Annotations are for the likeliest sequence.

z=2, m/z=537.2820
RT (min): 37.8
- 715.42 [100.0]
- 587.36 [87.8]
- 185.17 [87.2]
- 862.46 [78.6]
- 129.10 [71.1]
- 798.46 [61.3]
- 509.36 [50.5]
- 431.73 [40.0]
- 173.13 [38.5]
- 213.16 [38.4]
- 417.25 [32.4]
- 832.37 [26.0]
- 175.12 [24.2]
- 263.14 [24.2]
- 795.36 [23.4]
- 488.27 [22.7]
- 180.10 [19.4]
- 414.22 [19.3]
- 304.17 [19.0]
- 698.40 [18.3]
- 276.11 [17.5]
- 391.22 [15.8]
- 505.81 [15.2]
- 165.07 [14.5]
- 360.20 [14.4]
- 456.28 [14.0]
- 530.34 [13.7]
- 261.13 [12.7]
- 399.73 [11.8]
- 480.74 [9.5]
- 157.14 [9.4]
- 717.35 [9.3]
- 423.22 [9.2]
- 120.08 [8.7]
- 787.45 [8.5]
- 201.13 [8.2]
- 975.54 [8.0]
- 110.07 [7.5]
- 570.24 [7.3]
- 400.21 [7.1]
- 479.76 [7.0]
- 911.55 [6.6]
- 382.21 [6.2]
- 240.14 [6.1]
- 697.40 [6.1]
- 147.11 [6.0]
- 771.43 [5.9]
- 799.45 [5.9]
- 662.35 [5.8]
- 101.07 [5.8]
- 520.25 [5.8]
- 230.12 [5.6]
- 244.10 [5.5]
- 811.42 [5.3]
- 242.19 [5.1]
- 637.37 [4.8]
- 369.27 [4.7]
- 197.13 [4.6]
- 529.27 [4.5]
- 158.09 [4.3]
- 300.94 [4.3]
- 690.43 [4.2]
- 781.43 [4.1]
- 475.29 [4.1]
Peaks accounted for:
263.14  y2 +PF
717.35  y6
832.37  y7 +D
480.74  y8^2 +K
242.19  b2 +LK
811.42  b7
110.07  imm. H
120.08  imm. F
Top hit: LKDYGPHPF (toss-up)
Neutral mass: 1072.549 Da

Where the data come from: Conditions of this sample: material: bacterial cells; medium: meat simulation medium; time: exponential growth phase. Cleavage enzyme: trypsin. Tandem mass spectra were obtained on Q Exactive HF-X by means of HCD fragmentation.